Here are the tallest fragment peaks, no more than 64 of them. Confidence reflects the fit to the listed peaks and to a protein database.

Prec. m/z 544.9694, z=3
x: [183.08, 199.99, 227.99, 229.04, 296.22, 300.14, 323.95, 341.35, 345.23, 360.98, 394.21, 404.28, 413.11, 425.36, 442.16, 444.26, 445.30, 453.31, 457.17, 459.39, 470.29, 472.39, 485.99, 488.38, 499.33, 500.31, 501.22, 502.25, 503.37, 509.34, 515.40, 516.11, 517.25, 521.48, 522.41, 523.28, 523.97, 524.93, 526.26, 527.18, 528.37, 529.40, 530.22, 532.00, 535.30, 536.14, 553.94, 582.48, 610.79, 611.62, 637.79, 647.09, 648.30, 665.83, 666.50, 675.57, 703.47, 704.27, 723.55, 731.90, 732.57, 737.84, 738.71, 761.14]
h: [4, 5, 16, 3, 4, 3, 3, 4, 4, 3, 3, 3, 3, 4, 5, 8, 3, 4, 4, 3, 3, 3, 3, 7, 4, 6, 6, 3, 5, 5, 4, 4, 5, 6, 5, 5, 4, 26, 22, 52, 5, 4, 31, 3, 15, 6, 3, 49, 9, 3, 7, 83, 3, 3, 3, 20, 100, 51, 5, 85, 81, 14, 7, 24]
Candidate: (cam)-LGLEDFESLKVIGR - favoured
Measured neutral mass: 1631.886 Da
Ion assignments:
b2	227.99
y3	345.23
y4	444.26
y4 13C	445.30
b4	470.29
y9²⁺	524.93
y10²⁺	582.48
y11²⁺	647.09
y12²⁺	703.47
y13²⁺	731.90

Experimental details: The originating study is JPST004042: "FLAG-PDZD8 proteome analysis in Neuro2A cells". The sample was prepared from Mus musculus. The study identifies proteins that bind PDZD8 in mouse Neuro2A cells. The FLAG-PDZD8 complex was immunopurified from cells stably expressing FLAG-PDZD8 or a control vector, separated by SDS-PAGE and analysed by shotgun proteomics; proteins found in the control were subtracted. Sample conditions: strain: Neuro2A; material: cells; extract: anti-FLAG immunoprecipitate, SDS-PAGE separated. The proteins underwent trypsin digestion. Measured on LTQ Orbitrap. The fragment scans are low resolution (about ±0.5 m/z).